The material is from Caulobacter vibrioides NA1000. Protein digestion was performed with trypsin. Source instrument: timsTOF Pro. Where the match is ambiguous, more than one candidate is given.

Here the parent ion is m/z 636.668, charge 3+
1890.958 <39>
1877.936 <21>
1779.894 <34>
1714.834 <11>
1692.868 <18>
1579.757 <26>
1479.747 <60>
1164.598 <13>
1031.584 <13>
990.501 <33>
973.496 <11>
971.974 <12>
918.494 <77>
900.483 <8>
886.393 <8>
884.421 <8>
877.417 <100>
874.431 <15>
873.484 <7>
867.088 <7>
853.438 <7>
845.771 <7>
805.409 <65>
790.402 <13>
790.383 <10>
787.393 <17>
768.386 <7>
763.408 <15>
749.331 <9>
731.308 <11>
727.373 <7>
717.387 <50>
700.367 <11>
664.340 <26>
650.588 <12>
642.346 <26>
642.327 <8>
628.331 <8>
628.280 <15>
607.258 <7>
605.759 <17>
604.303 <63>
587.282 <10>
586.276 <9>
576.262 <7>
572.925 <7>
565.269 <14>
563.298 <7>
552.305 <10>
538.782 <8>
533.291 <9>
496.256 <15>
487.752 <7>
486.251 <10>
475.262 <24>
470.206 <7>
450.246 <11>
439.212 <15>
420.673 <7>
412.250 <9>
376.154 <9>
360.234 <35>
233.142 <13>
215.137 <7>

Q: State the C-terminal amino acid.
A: Lysine, written K.

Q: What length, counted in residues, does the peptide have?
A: A total of 16 residues.

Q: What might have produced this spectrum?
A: KSITPDYLIC[Carbamidomethyl]LEDGRK (confidence 0.99)

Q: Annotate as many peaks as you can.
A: 877.417 is y7 | 918.494 is b8 | 805.409 is b7 | 604.303 is y5 | 717.387 is y6 | 360.234 is y3 | 1779.894 is y15 | 990.501 is y8 | 642.346 is b6 | 1579.757 is y13 | 475.262 is y4 | 1692.868 is y14 | 787.393 is b7-H2O | 439.212 is y7^2 | 790.402 is y13^2 | 1031.584 is b9 | 700.367 is y6-NH3 | 552.305 is y9^2 | 587.282 is y5-NH3 | 412.250 is b4-H2O | 900.483 is b8-H2O | 215.137 is internal IT

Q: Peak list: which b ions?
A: b6, b7, b8 and b9.